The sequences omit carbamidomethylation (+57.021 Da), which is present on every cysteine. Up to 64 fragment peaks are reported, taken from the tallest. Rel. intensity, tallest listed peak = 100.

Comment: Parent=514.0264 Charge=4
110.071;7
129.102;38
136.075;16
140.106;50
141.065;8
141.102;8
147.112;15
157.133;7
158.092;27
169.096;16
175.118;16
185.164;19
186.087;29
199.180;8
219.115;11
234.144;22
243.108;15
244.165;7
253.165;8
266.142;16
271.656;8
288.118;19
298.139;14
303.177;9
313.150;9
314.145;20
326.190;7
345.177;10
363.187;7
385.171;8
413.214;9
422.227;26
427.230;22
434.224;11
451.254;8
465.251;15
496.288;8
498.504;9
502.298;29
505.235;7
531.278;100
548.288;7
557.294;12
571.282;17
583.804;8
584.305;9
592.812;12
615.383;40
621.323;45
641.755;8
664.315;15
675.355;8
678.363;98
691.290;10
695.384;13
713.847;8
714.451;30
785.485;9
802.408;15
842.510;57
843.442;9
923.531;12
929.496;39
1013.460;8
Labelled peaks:
m/z 147.11: y(1) +K
m/z 234.14: y(2) +S
m/z 363.19: y(3) +E
m/z 434.22: y(4) +A
m/z 531.28: y(5) +P
m/z 266.14: y(5)^2
m/z 496.29: b(4)
m/z 695.38: b(6) +AQ
m/z 929.50: b(8) +PH
m/z 465.25: b(8)^2
m/z 557.29: b(10)^2 +PS
m/z 592.81: b(11)^2 +A
m/z 621.32: b(12)^2 +G
m/z 129.10: y(1)-H2O
m/z 345.18: y(3)-H2O
m/z 253.17: b(2)-NH3
m/z 175.12: b(3)-H2O^2
m/z 678.36: b(6)-NH3
m/z 548.29: b(10)-H2O^2
m/z 583.80: b(11)-H2O^2
m/z 141.10: internal-PA-CO
m/z 169.10: internal-PA
m/z 288.12: internal-AES
m/z 298.14: internal-PEA
m/z 313.15: internal-PSAG
m/z 385.17: internal-PAES
m/z 110.07: imm(H)
m/z 584.31: b(11)-H2O^2+i
Likeliest peptide: LRPEAQPHPSAGPK(+56.03)PAESK (prob. 90%)
Modifications: propionylation on K14
Error: +0.6 ppm
Backbone bonds with an ion: 11 of 18
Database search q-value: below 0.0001
Species: Homo sapiens
Observed mass: 2052.076 Da
Order not shown by the fragments: L1-E4, A5-Q6, P7-H8, P9-S10, P13-K14

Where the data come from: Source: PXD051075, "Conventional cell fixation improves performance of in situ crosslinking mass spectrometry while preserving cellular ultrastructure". The study covers Escherichia coli and Homo sapiens. Recorded for this sample: strain: A549; material: cells; treatment: no fixation; dose: 1 mM labeling reagent; time: 30 min labeling; medium: Ham's F-12K with 10% FBS. The proteins were cleaved with trypsin. The measurements used Orbitrap Eclipse as the mass spectrometer and HCD for fragmentation.